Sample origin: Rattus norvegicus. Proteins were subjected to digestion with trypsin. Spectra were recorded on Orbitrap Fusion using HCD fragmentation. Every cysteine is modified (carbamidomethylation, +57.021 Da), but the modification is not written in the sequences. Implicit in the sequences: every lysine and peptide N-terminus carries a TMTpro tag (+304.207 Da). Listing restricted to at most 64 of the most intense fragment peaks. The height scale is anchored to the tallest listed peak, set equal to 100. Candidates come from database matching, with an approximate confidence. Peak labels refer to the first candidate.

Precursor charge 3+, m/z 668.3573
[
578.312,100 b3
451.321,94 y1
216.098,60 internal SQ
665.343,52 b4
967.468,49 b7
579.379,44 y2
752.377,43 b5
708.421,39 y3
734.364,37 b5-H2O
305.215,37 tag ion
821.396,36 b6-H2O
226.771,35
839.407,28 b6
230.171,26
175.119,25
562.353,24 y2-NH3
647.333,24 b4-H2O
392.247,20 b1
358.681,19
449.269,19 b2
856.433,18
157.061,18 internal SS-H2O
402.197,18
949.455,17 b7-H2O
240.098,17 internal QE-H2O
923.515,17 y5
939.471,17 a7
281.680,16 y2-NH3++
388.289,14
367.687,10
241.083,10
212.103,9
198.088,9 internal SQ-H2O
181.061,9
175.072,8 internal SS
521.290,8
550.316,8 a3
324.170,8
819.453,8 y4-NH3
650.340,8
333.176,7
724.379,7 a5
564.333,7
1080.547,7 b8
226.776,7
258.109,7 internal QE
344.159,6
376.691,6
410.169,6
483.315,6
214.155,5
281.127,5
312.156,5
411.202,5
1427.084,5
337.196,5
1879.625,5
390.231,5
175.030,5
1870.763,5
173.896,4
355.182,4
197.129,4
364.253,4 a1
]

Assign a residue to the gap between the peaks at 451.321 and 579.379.
Observed difference: 128.058. Matching residue: glutamine (Q). Residue mass: 128.059.

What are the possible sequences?
SGESSSQLSQEQK [very strong]

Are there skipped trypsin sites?
None.